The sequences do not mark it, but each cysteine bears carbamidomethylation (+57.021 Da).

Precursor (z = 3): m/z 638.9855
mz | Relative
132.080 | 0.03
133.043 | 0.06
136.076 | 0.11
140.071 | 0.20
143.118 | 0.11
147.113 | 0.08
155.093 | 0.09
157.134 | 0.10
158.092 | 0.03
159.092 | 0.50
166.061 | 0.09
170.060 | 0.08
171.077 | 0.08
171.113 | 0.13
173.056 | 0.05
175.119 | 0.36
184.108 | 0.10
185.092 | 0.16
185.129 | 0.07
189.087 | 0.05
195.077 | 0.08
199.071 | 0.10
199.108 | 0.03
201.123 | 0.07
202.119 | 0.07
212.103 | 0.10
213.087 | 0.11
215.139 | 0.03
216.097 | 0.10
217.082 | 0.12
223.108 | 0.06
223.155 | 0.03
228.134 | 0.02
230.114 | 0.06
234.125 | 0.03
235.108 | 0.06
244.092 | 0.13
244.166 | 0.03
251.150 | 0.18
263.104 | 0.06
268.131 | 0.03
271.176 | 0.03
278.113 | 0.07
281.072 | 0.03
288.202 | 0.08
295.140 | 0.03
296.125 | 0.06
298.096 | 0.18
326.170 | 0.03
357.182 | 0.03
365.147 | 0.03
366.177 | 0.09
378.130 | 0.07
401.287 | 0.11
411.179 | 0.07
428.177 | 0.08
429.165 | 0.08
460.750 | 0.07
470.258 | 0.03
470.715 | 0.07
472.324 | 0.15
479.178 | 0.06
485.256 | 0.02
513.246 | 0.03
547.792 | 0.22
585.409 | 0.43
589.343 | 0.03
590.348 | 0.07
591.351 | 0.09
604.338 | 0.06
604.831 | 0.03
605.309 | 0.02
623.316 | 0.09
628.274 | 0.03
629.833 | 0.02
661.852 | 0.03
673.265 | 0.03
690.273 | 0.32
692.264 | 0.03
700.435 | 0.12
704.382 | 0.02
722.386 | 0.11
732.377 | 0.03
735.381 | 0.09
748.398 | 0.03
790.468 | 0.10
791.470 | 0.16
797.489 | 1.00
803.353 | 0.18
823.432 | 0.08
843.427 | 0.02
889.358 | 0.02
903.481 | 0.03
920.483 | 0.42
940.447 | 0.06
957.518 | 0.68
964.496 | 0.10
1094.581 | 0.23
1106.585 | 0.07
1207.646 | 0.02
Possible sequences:
1. QTTDFDIHCPDLALIR: 0.99
Chemical formula: C83H131N23O27S; Precursor mass error: +2.2 ppm; Matched intensity: 58%; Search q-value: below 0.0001; Precursor neutral mass: 1913.935 Da; Residues the ladder does not order: Q1-T2, T3-D4
Assignments: immonium C(cam) at 133.043, internal LA-CO at 157.134, y1-NH3 at 158.092, y1 at 175.119, internal LA at 185.129, internal TD-CO at 189.087, internal TD-H2O at 199.071, a2 at 202.119, b2-H2O at 212.103, b2-NH3 at 213.087, internal TD at 217.082, internal IH-CO at 223.155, b2 at 230.114, internal DF-CO at 235.108, internal IH at 251.150, internal DF at 263.104, y2-NH3 at 271.176, y2 at 288.202, internal HC at 298.096, internal PDL at 326.170, internal DIH at 366.177, internal DFD at 378.130, y3 at 401.287, internal IHC at 411.179, b4-H2O at 428.177, b4-NH3 at 429.165, y8-H2O 2+ at 470.258, b8-H2O 2+ at 470.715, y4 at 472.324, internal TDFD at 479.178, internal FDIH at 513.246, y9 2+ at 547.792, y5 at 585.409, y10 2+ at 604.338, y11 2+ at 661.852, b6-H2O at 690.273, y6 at 700.435, y12 2+ at 735.381, y7 at 797.489, b7-H2O at 803.353, y14 2+ at 843.427, y8 at 957.518, y9 at 1094.581

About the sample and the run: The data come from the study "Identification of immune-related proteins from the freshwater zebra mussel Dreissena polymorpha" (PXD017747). The sample was sourced from Dreissena polymorpha. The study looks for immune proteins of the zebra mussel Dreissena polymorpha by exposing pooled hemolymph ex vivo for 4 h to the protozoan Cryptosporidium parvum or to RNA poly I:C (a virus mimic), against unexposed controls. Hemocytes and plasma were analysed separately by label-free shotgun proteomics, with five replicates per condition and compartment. The enzyme used for digestion was trypsin. Recorded on Q Exactive HF.